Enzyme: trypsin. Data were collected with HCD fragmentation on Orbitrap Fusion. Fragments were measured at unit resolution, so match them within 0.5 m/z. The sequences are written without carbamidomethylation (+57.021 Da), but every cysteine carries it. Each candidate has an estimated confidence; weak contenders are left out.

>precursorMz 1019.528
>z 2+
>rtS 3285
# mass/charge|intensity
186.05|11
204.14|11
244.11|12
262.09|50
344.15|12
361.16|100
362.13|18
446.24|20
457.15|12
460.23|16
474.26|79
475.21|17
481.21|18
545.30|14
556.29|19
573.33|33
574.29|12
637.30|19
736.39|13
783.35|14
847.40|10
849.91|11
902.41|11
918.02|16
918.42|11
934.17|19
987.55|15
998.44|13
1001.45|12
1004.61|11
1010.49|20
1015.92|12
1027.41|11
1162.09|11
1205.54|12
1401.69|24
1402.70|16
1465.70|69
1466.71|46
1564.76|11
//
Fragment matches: y2-H2O 186.05, y2 204.14, b2-H2O 244.11, b2 262.09, b3-NH3 344.15, b3 361.16, b3 isotope 362.13, a4 446.24, b4-NH3 457.15, b4 474.26, b4 isotope 475.21, y4 481.21, a5 545.30, b5-NH3 556.29, b5 573.33, b5 isotope 574.29, y6 637.30, y7 736.39, y15^2 783.35, a8 918.42, precursor-H2O^2 1010.49, b13 1401.69, b13 isotope 1402.70, y14 1465.70, y14 isotope 1466.71, y15 1564.76
Match: NM[Oxidation]VIVPEM[Oxidation]IGSVVGVYNGK 90%
PTMs: oxidation on M2 and oxidation on M8
Calculated monoisotopic mass: 2037.0275 Da
Matched intensity: 79%
Bonds covered: 8 of 18
Stretches of unproven order: N1-M2, P6-V12, G14-V15, Y16-N17, G18-K19